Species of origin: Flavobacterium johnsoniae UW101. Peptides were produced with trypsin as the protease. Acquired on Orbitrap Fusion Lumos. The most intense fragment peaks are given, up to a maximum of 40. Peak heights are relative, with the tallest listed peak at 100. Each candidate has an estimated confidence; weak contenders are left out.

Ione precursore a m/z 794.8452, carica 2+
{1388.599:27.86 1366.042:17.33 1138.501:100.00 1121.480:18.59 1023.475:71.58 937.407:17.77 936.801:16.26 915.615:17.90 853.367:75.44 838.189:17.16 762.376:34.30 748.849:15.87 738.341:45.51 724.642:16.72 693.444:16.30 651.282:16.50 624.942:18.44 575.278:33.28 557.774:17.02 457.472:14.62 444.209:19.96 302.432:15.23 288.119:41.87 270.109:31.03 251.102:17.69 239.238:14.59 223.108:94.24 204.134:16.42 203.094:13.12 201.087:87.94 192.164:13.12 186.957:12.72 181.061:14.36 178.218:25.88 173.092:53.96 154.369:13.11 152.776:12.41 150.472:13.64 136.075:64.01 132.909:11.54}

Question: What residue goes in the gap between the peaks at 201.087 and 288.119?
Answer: Difference 87.032, in line with serine (S) (residue mass 87.032).

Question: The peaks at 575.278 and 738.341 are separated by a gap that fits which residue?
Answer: The separation is 163.063, consistent with tyrosine (Y) at residue mass 163.063.

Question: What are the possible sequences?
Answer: AESYN[+0.9840]GLDYNQEGK
Posterior probability: 99%
Close rivals: n/a

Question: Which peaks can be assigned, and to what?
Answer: y10 1138.501 | int(SY-CO) 223.108 | b2 201.087 | y7 853.367 | y9 1023.475 | Imm-Y 136.075 | a2 173.092 | y6 738.341 | b3 288.119 | y5 575.278 | b3-H2O 270.109 | y12 1388.599 | y4-NH3 444.209 | y10-NH3 1121.480 | int(SY) 251.102 | y11(2+) 651.282 | y2 204.134

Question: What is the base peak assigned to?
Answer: Peak at m/z 1138.501, assigned y10: the last 10 residues (NGLDYNQEGK), charge 1+.

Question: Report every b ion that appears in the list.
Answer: b2 and b3.

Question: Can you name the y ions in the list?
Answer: y2, y5, y6, y7, y9, y10, y11 and y12.